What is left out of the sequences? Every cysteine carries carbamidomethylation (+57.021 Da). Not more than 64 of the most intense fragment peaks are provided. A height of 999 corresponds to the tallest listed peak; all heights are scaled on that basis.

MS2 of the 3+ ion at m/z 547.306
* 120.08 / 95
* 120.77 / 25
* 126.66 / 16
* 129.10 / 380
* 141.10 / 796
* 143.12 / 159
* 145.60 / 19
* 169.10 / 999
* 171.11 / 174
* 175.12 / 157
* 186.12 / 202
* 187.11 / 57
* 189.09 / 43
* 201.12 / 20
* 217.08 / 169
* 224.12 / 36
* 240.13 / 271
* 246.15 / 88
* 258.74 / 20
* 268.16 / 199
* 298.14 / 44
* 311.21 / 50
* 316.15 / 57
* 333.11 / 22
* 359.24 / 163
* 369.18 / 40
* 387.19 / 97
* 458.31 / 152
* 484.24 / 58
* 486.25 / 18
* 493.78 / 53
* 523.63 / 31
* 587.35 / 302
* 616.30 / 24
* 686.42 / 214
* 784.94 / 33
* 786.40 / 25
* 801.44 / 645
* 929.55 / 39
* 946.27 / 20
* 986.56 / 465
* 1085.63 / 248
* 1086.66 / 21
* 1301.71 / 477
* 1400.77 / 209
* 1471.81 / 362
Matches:
1. APAVSEVGKDVEVIAR	0.99
Elemental formula: C71H122N20O24
Explained intensity: 89%
Bond coverage: 14 of 15
Protein match: Pyridoxal 5'-phosphate synthase subunit PdxT (pdxT, A0A060HQ20)
Position in protein: 153-168
Organism: Nitrososphaera viennensis
Explained peaks:
* 120.08 / 95 n/a
* 120.77 / 25 n/a
* 126.66 / 16 n/a
* 129.10 / 380 n/a
* 141.10 / 796 a2
* 143.12 / 159 internal-AV-CO
* 145.60 / 19 n/a
* 169.10 / 999 b2
* 171.11 / 174 internal-AV
* 175.12 / 157 y1
* 186.12 / 202 internal-GK
* 187.11 / 57 internal-VS
* 189.09 / 43 internal-SE-CO
* 201.12 / 20 n/a
* 217.08 / 169 internal-SE
* 224.12 / 36 n/a
* 240.13 / 271 b3
* 246.15 / 88 y2
* 258.74 / 20 n/a
* 268.16 / 199 internal-PAV
* 298.14 / 44 internal-VSE-H2O
* 311.21 / 50 n/a
* 316.15 / 57 internal-VSE
* 333.11 / 22 n/a
* 359.24 / 163 y3
* 369.18 / 40 n/a
* 387.19 / 97 internal-AVSE
* 458.31 / 152 y4
* 484.24 / 58 internal-PAVSE
* 486.25 / 18 n/a
* 493.78 / 53 y9^2+
* 523.63 / 31 y15^3+
* 587.35 / 302 y5
* 616.30 / 24 n/a
* 686.42 / 214 y6
* 784.94 / 33 y15^2+
* 786.40 / 25 n/a
* 801.44 / 645 y7
* 929.55 / 39 y8
* 946.27 / 20 n/a
* 986.56 / 465 y9
* 1085.63 / 248 y10
* 1086.66 / 21 n/a
* 1301.71 / 477 y12
* 1400.77 / 209 y13
* 1471.81 / 362 y14

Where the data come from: The sample originates from Nitrososphaera viennensis EN76. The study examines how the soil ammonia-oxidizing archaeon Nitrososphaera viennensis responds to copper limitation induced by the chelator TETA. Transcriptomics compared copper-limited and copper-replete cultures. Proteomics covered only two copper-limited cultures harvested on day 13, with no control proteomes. Recorded for this sample: strain: EN76; material: cells; treatment: copper limitation (TETA chelator); time: 13 days; extract: TRIzol protein extract. The proteins were cleaved with trypsin. Data were collected on Q Exactive Plus. Processing: isotope clusters collapsed and converted to charge 1; other peaks left as measured.